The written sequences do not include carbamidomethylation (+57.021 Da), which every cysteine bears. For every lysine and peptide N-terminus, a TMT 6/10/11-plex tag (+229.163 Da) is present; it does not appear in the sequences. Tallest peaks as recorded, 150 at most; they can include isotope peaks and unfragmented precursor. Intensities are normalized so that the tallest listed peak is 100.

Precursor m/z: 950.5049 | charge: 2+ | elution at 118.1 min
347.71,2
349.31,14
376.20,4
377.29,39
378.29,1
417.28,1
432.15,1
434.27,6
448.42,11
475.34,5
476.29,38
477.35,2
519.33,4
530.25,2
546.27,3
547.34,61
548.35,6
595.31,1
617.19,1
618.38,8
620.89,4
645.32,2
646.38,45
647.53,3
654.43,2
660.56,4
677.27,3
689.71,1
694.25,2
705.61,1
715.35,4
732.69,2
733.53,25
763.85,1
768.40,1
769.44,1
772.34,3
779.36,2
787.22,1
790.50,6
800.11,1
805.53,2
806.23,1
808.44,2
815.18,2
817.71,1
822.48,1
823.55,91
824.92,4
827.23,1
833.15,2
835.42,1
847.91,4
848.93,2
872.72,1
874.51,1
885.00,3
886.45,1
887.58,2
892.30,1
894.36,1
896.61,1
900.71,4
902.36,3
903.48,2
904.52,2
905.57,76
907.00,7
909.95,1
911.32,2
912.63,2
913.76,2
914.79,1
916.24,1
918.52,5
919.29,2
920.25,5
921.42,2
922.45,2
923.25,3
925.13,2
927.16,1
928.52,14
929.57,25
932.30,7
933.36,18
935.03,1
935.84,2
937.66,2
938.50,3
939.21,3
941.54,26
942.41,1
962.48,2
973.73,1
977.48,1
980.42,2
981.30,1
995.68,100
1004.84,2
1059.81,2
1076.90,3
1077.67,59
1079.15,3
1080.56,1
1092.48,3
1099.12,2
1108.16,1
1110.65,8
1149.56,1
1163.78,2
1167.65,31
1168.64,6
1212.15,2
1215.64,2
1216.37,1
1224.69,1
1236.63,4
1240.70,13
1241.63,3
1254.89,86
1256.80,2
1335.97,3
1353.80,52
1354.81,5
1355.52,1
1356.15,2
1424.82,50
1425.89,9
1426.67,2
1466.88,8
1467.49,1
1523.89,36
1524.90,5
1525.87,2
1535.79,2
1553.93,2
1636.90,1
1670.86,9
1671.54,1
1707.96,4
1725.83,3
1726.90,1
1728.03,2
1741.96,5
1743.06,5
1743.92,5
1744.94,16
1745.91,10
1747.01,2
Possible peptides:
* FVAVSGDGDYIISTAR (99%)
Molecular formula: C82[13C]4H135N20[15N]O27 | Calculated mass: 1898.9941 Da | Mass error: +0.6 ppm | Share of listed intensity explained: 74% | Bonds covered: 12 of 15 | Protein match: Coatomer subunit beta' (PAPYR_10407, A0ABQ9YMM1) | Position in protein: 403-418 | Taxon: Paratrimastix pyriformis
Interpreted peaks:
- a1, 349.31
- b1, 377.29
- b1 13C, 378.29
- y4, 434.27
- a2, 448.42
- b2, 476.29
- b2 13C, 477.35
- y5 or b3, 547.34
- b4, 646.38
- b4 13C, 647.53
- y6, 660.56
- b5, 733.53
- b6, 790.50
- y7, 823.55
- b7, 905.57
- y8, 938.50
- prec-H2O 2+, 941.54
- b8, 962.48
- y9, 995.68
- b9, 1077.67
- y10, 1110.65
- y11, 1167.65
- y11 13C, 1168.64
- y12-H2O, 1236.63
- b10, 1240.70
- b10 13C, 1241.63
- y12, 1254.89
- y13 or b11, 1353.80
- y14, 1424.82
- y14 13C, 1425.89
- b12, 1466.88
- y15, 1523.89
- y15 13C, 1524.90
- b13, 1553.93
- b15-H2O, 1707.96
- b15, 1725.83
- b15 13C, 1726.90

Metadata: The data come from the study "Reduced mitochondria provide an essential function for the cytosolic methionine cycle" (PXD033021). Source species: Paratrimastix pyriformis. The digesting enzyme was trypsin. Fragment spectra were generated by CID and measured on Orbitrap Fusion. The fragment scans are low resolution (about ±0.5 m/z).